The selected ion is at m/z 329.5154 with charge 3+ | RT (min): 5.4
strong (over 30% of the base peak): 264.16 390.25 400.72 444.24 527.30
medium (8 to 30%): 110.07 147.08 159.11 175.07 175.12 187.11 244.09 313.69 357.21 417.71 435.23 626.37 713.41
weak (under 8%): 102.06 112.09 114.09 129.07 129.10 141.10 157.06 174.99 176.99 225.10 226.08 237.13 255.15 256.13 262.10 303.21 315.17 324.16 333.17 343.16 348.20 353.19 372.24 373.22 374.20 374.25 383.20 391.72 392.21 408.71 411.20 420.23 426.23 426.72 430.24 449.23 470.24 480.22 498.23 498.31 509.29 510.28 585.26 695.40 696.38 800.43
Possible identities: {"VSSSVHSKR": "confident"}
Chemical formula: C40H71N15O14 | Monoisotopic mass: 985.5305 Da | Mass error: -6.2 ppm | From protein: Cdc42 effector protein 4 (CDC42EP4, Q9H3Q1) | Position in protein: 8-16 | Species: Homo sapiens | Precursor neutral mass: 985.524 Da
Fragment ions: 175.12 -> y1, 303.21 -> y2, 390.25 -> y3, 527.30 -> y4, 264.16 -> y4^2, 626.37 -> y5, 313.69 -> y5^2, 713.41 -> y6, 357.21 -> y6^2, 800.43 -> y7, 400.72 -> y7^2, 444.24 -> y8^2, 187.11 -> b2, 372.24 -> y3-H2O, 373.22 -> y3-NH3, 509.29 -> y4-H2O, 510.28 -> y4-NH3, 255.15 -> y4-H2O^2, 695.40 -> y6-H2O, 696.38 -> y6-NH3, 348.20 -> y6-H2O^2, 391.72 -> y7-H2O^2, 392.21 -> y7-NH3^2, 435.23 -> y8-H2O^2, 256.13 -> b3-H2O, 343.16 -> b4-H2O, 159.11 -> a2, 147.08 -> SS-CO internal, 157.06 -> SS-H2O internal, 175.07 -> SS internal, 225.10 -> HS internal, 237.13 -> VH internal, 244.09 -> SSS-H2O internal, 262.10 -> SSS internal, 324.16 -> SVH internal, 353.19 -> HSK internal, 411.20 -> SSVH internal, 110.07 -> Imm-H, 112.09 -> Imm-R-NH3

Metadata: The sample was prepared from Homo sapiens. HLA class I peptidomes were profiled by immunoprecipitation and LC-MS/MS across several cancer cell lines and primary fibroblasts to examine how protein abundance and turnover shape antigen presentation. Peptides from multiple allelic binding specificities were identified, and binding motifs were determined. Experimental condition: strain: HCC1143; material: cells; extract: HLA class I bound peptides (immunoprecipitation); method: Q Exactive. The technique used to fragment the peptides was HCD.